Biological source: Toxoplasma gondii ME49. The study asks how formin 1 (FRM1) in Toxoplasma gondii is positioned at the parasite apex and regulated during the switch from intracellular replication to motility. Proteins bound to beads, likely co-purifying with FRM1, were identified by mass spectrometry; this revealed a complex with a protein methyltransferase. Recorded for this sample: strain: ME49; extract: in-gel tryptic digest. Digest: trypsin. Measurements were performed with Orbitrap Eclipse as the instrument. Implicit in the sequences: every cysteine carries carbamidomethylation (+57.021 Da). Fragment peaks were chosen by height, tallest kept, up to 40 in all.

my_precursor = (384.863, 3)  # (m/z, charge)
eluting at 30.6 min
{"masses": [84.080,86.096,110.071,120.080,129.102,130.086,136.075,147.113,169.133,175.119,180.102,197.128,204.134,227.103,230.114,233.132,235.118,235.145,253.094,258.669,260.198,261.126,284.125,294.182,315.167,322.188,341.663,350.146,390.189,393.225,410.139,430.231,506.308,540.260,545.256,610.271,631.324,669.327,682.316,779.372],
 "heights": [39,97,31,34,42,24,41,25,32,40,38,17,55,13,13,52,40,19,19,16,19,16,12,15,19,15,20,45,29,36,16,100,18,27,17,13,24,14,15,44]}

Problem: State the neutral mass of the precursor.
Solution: From (m/z − 1.00728) × 3 we get 1151.567 Da.

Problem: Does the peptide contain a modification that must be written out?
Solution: Yes, record oxidation on M2.

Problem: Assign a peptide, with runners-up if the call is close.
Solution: IM(+15.99)LPHDPEGK 99%

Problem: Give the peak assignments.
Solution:
84.080 → imm K-NH3
86.096 → imm L/I
110.071 → imm H
129.102 → y1-H2O+
130.086 → y1-NH3+
147.113 → y1+
197.128 → b2-CH4SO+
204.134 → y2+
227.103 → internal PE
233.132 → a2+
235.118 → internal PH
253.094 → internal HD
261.126 → b2+
284.125 → internal PEG
315.167 → y3-H2O+
341.663 → y6++
350.146 → internal PHD
390.189 → y7++
430.231 → y4+
545.256 → y5+
682.316 → y6+
779.372 → y7+

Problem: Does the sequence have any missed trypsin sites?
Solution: Zero missed sites.

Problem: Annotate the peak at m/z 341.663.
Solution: The m/z 341.663 peak is y6++, meaning the last 6 residues (HDPEGK), charge 2+.

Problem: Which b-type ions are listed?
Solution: b2.

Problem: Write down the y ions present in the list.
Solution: y1, y2, y4, y5, y6 and y7.